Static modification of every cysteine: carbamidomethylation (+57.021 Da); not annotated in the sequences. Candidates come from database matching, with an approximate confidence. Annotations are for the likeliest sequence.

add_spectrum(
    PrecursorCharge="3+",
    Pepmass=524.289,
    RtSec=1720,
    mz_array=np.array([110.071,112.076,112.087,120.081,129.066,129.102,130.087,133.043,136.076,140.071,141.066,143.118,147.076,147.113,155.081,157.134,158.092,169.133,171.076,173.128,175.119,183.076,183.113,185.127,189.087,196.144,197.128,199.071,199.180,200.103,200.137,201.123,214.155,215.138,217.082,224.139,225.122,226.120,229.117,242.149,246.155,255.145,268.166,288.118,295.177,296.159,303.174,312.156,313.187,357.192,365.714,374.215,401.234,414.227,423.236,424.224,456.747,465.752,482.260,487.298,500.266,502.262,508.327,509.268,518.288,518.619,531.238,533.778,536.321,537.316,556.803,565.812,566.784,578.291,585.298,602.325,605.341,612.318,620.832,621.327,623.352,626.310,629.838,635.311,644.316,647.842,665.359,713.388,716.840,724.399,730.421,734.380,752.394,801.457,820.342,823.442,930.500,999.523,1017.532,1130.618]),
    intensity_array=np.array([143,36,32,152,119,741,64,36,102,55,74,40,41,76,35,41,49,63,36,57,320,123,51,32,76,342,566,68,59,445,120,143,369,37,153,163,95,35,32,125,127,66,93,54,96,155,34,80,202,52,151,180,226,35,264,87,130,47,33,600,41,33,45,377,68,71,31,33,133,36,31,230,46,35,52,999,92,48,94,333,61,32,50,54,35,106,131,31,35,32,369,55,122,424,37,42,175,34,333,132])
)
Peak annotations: 175.119 = y1; 246.155 = y2; 374.215 = y3; 487.298 = y4; 602.325 = y5; 730.421 = y6; 365.714 = y6^2; 801.457 = y7; 401.234 = y7^2; 930.500 = y8; 465.752 = y8^2; 1017.532 = y9; 509.268 = y9^2; 1130.618 = y10; 565.812 = y10^2; 629.838 = y11^2; 665.359 = y12^2; 242.149 = b2; 313.187 = b3; 158.092 = y1-17; 357.192 = y3-17; 585.298 = y5-17; 713.388 = y6-17; 456.747 = y8-18^2; 999.523 = y9-18; 500.266 = y9-18^2; 556.803 = y10-18^2; 620.832 = y11-18^2; 621.327 = y11-17^2; 224.139 = b2-18; 225.122 = b2-17; 295.177 = b3-18; 296.159 = b3-17; 423.236 = b4-18; 536.321 = b5-18; 623.352 = b6-18; 752.394 = b7-18; 533.778 = b10-18^2; 214.155 = a2; 518.288 = p-18^3; 518.619 = p-17^3; 157.134 = int LA-28; 173.128 = int LS-28; 183.113 = int LS-18; 185.127 = int LA; 189.087 = int SE-28; 199.071 = int SE-18; 200.103 = int AQ; 200.137 = int AK; 201.123 = int LS; 217.082 = int SE; 229.117 = int DL; 288.118 = int SEA; 112.087 = R-17 immonium
Leading candidate: QLAQLSEAKDLQAR (99%)
Mods: none | Formula: C66H115N21O23 | Share of listed intensity explained: 68% | Backbone bonds with an ion: 12 of 13 | Precursor neutral mass: 1569.845 Da | Residues the ladder does not order: Q1-L2

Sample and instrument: Method used for fragmentation: HCD. Material: synthetic peptides.